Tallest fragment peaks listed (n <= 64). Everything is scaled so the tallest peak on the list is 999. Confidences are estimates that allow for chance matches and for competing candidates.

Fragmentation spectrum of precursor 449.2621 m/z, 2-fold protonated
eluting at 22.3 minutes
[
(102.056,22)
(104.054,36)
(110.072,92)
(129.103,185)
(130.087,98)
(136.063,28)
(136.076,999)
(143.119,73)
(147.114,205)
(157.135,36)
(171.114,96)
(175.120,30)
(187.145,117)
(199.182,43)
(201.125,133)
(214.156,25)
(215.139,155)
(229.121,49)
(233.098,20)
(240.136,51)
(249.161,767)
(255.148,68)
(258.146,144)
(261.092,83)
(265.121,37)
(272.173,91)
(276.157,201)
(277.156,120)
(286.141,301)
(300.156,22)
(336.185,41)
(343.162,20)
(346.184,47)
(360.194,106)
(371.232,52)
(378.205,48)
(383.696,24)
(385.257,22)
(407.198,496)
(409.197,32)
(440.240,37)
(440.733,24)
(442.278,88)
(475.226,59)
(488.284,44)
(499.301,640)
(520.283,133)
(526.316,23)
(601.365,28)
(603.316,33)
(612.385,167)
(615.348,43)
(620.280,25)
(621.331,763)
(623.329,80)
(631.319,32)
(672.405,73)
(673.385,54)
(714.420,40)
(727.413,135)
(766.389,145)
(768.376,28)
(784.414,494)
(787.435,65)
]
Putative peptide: LGDIGGIPR (near certain, 99%)
PTMs: none
Monoisotopic mass: 896.5080 Da
Bonds covered: 7 of 8
From protein: Hydroxylamine reductase (hcp, A0A4P6I3Q1)
Residues: 432-440
Precursor neutral mass: 896.510 Da
Residues whose order the peaks leave open: L1-G2
Peak assignments:
m/z 143.119: a(2)
m/z 171.114: b(2)
m/z 175.120: y(1)
m/z 255.148: y(2)-NH3
m/z 258.146: a(3)
m/z 272.173: y(2)
m/z 286.141: b(3)
m/z 343.162: GDIG internal
m/z 385.257: y(3)
m/z 442.278: y(4)
m/z 499.301: y(5)
m/z 612.385: y(6)
m/z 727.413: y(7)
Probable second peptide in the scan: LYTIMEK (2+), giving y(1) 147.114, y(2) 276.157, b(2) 277.156, b(3) 378.205, y(3) 407.198, y(4) 520.283, y(5) 621.331

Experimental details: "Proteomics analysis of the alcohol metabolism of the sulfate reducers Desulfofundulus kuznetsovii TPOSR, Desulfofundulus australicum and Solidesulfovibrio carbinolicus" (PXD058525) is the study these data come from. Experimental condition: material: cells; genotype: wild type; treatment: electron donor: methanol; dose: 20 mM; medium: sulfate basal medium with cobalt and vitamin B12; time: mid-exponential phase. The proteins underwent trypsin digestion. The peptide ions were fragmented by HCD; the mass spectrometer was Orbitrap Exploris 480.